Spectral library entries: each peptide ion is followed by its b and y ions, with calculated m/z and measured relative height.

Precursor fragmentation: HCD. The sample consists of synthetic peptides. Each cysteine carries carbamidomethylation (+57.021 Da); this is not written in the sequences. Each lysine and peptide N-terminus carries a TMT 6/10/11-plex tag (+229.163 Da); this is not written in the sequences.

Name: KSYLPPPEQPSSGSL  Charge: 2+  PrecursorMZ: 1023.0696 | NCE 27
1498.867,13 [b9]
1370.808,6 [b8]
1208.616,1 [y12]
1095.532,56 [y11]
1047.660,10 [b5]
998.479,13 [y10]
957.522,9 [b14²⁺]
950.608,100 [b4]
914.006,6 [b13²⁺]
901.426,6 [y9]
885.496,7 [b12²⁺]
841.980,9 [b11²⁺]
837.523,11 [b3]
798.464,2 [b10²⁺]
749.937,40 [b9²⁺]
685.908,8 [b8²⁺]
675.331,6 [y7]
674.460,2 [b2]
587.428,3 [b1]
547.272,52 [y6]
450.219,1 [y5]
363.187,2 [y4]

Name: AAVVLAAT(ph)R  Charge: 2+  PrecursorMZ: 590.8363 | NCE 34
825.540,25 [b7]
754.502,61 [b6]
683.465,84 [b5]
570.381,100 [b4]
471.313,65 [b3]
372.244,45 [b2]
301.207,40 [b1]
175.119,73 [y1]

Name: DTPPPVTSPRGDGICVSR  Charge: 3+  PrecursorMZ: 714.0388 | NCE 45
1203.590,2 [y11]
898.460,3 [y17²⁺]
890.448,5 [b15²⁺]
863.404,15 [y8]
847.936,8 [y16²⁺]
836.472,4 [b6]
806.383,5 [y7]
799.409,7 [y15²⁺]
753.891,9 [b13²⁺]
750.883,4 [y14²⁺]
725.380,9 [b12²⁺]
691.356,60 [y6]
652.822,2 [y12²⁺]
640.350,3 [b4]
634.334,4 [y5]
558.783,2 [y10²⁺]
543.298,7 [b3]
521.250,6 [y4]
446.245,100 [b2]
361.219,4 [y3]
345.197,56 [b1]
262.151,9 [y2]
261.129,2 [y4²⁺]
175.119,48 [y1]